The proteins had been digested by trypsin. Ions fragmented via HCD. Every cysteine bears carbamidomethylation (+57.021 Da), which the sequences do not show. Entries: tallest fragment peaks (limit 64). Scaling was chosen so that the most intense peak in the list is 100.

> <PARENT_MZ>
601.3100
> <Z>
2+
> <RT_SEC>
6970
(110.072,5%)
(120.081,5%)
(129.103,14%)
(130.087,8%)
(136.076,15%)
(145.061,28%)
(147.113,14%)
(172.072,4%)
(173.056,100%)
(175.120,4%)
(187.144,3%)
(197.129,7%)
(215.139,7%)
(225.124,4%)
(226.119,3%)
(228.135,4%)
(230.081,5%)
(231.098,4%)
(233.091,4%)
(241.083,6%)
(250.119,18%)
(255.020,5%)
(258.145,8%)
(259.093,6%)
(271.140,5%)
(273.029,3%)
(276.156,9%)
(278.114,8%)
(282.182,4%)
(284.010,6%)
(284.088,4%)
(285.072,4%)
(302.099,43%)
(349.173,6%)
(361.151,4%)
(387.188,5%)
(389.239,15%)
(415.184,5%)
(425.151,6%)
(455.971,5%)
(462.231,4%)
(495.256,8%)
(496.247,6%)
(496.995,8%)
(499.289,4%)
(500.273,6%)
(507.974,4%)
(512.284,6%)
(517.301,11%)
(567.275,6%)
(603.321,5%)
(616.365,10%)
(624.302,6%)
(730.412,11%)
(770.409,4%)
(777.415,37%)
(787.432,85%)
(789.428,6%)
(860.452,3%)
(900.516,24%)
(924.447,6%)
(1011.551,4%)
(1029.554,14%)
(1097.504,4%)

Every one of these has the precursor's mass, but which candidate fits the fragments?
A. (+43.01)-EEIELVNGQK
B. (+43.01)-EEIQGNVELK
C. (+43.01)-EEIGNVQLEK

Answer C: (+43.01)-EEIGNVQLEK.

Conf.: 99%
Fragment assignments: y1 (147.11), y2 (276.16), y3 (389.24), y4 (517.30), y5 (616.37), y6 (730.41), y7 (787.43), y8 (900.52), y9 (1029.55), b1 (173.06), b2 (302.10), b3 (415.18), y1-H2O (129.10), y1-NH3 (130.09), y2-H2O (258.15), y4-H2O (499.29), y4-NH3 (500.27), y7-NH3 (770.41), y9-H2O (1011.55), b2-H2O (284.09), a1 (145.06), a3 (387.19), internal-GN (172.07), internal-VQ (228.14), internal-GNV (271.14)